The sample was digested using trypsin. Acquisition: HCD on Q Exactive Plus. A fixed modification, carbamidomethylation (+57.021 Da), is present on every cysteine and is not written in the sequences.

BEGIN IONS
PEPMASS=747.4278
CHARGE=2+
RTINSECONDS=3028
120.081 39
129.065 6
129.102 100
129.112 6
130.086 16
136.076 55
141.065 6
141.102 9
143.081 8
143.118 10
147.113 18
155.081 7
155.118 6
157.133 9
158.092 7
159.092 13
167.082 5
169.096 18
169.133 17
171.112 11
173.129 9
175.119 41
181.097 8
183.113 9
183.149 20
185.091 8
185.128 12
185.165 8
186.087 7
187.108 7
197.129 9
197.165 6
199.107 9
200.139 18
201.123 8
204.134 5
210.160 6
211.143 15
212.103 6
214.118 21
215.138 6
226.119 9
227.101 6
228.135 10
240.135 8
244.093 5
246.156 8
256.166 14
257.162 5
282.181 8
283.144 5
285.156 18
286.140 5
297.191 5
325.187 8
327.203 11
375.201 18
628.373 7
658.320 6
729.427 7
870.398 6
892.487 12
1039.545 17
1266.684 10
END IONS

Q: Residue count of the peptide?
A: Residues: 13.

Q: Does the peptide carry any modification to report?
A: No, none to report.

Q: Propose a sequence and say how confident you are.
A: KVNIFYTAPTAIR
Assignment confidence: 99%

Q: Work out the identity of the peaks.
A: y1 175.119, y6 628.373, y7 729.427, y8 892.487, y9 1039.545, y11 1266.684, y1-NH3 158.092, b2-H2O 210.160, b2-NH3 211.143, b3-NH3 325.187, int(VNI) 327.203, int(NIF) 375.201, Imm-F 120.081, Imm-R 129.112, Imm-Y 136.076